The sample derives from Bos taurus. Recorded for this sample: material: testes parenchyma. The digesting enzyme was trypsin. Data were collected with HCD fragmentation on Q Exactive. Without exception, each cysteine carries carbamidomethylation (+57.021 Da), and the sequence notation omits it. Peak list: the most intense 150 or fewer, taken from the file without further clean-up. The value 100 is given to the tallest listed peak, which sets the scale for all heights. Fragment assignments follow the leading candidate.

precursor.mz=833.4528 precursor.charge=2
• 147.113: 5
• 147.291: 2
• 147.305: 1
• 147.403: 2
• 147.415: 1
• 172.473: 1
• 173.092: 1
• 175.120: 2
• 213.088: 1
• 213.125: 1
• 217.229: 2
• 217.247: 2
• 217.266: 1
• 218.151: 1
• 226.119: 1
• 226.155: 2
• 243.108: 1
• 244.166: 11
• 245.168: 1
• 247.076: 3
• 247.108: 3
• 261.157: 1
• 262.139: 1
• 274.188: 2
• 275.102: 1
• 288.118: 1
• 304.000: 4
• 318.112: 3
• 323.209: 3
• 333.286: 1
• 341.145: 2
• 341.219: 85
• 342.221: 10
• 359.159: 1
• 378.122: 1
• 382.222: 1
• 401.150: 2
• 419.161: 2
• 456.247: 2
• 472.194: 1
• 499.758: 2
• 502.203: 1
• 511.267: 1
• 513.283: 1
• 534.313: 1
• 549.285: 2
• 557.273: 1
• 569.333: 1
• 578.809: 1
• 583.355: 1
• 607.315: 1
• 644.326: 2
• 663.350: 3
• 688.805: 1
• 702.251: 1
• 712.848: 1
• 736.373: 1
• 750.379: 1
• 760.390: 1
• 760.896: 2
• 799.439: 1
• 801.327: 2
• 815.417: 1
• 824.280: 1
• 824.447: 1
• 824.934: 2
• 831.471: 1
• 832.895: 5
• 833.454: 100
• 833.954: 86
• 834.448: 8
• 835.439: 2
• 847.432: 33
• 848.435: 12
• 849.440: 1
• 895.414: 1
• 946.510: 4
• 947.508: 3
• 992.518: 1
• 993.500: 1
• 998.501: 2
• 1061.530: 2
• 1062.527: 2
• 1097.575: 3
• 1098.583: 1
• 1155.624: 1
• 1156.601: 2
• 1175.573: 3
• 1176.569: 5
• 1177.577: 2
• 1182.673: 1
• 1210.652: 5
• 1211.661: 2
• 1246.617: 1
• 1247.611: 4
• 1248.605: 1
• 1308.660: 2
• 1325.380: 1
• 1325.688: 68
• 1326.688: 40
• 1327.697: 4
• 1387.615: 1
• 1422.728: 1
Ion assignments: y1 = 147.113, int DP = 213.088, b3 = 226.119, y2-H2O = 226.155, y2 = 244.166, y2 M+1 = 245.168, y3-H2O = 323.209, y3 = 341.219, y3 M+1 = 342.221, b4 = 382.222, y4 = 456.247, b9++ = 499.758, b5 = 511.267, b10++ = 549.285, y5 = 569.333, b12++ = 663.350, b7 = 736.373, b14++ = 760.390, b14++ M+1 = 760.896, precursor-H2O++ = 824.447, precursor-NH3++ = 824.934, y7 = 831.471, precursor++ = 833.454, precursor++ M+1 = 833.954, precursor++ M+2 = 834.448, b8 = 835.439, b9 = 998.501, b10 = 1097.575, b10 M+1 = 1098.583, y10 = 1155.624, a11 = 1182.673, b11 = 1210.652, b11 M+1 = 1211.661, b12-NH3 = 1308.660, b12 = 1325.688, b12 M+1 = 1326.688, b12 M+2 = 1327.697, b13 = 1422.728
Best hit: GPAREPQVYVLDPPK
How sure: 99%
Mods: none
Monoisotopic mass: 1664.8886 Da
Mass error: +1.5 ppm
Matched intensity: 75%
Cleavages seen: 11 of 14
Neutral mass: 1664.891 Da